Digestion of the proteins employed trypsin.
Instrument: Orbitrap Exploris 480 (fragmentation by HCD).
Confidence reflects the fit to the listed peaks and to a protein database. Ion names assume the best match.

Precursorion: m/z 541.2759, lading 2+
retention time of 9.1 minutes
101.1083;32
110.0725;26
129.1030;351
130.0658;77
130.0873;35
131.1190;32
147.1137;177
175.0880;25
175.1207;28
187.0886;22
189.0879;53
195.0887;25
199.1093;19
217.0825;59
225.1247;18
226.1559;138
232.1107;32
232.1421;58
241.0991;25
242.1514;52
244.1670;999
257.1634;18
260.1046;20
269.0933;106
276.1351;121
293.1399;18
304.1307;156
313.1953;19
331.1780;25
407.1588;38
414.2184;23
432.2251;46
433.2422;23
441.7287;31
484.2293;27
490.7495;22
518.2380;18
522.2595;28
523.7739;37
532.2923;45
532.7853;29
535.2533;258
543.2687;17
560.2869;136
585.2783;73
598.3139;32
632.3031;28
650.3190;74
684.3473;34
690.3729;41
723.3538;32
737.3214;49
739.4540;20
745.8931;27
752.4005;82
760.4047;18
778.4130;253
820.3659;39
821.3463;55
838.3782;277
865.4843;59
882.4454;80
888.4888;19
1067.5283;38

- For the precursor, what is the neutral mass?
  Evaluating 2 × (m/z − 1.00728) gives 1080.537 Da.

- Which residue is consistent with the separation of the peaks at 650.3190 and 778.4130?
  gap=128.0940; residue=lysine (K); residue mass=128.0950

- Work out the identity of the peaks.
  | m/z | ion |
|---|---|
| 101.1083 | imm(K) |
| 129.1030 | y1-18 |
| 130.0873 | y1-17 |
| 147.1137 | y1 |
| 226.1559 | y2-18 |
| 244.1670 | y2 |
| 257.1634 | int KQ |
| 276.1351 | a2 |
| 304.1307 | b2 |
| 331.1780 | int W[Oxidation]K |
| 407.1588 | int QYD |
| 414.2184 | b3-18 |
| 432.2251 | b3 |
| 490.7495 | y7^2 |
| 522.2595 | y4 |
| 532.2923 | a4 |
| 535.2533 | int KQYD |
| 560.2869 | b4 |
| 632.3031 | y5-18 |
| 650.3190 | y5 |
| 723.3538 | b5 |
| 760.4047 | y6-18 |
| 778.4130 | y6 |
| 820.3659 | b6-18 |
| 821.3463 | b6-17 |
| 838.3782 | b6 |

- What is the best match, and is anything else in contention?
  TW[Oxidation]KQYDPK - 0.90

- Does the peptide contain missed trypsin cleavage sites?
  It contains 1, located after K3.

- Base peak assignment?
  You are looking at y2 at m/z 244.1670, which corresponds to the last 2 residues (PK), charge 1+.